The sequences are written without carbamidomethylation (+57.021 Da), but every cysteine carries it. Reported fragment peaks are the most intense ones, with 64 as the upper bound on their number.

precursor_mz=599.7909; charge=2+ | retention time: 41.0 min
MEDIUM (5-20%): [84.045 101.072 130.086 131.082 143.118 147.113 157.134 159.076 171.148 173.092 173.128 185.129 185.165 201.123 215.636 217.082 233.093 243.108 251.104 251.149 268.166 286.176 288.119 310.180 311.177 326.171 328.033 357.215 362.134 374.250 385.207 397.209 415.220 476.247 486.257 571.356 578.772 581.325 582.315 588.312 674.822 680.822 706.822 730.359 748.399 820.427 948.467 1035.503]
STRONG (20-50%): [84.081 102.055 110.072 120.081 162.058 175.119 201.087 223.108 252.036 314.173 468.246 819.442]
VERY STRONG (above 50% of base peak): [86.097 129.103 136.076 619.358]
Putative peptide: YSEAEPLYAR
Posterior probability: 99%
Alternative assignments: nothing close
PTMs: none; Molecular formula: C54H79N13O18; Precursor error: +0.5 ppm; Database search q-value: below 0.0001; Protein: NB-ARC and TPR repeat-containig protein (Esi_0056_0003, D8LPV9); Observed mass: 1197.567 Da; Order taken from the database: P6-A9
Fragment matches:
136.076 immonium Y
86.097 immonium L/I
619.358 y5
175.119 y1
102.055 immonium E
819.442 y7
223.108 a2
84.045 immonium E-H2O
251.104 b2
748.399 y6
948.467 y8
233.093 b2-H2O
1035.503 y9
310.180 y5++
362.134 b3-H2O
288.119 int(SEA)

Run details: Organism(s): Ectocarpus siliculosus. Sample conditions: strain: Ec32; material: histones from isolated nuclei; extract: acid-extracted histones, SDS-PAGE gel band, protease digest. Digest: trypsin. The fragmentation method was HCD, and the measurements were made on Q Exactive HF-X.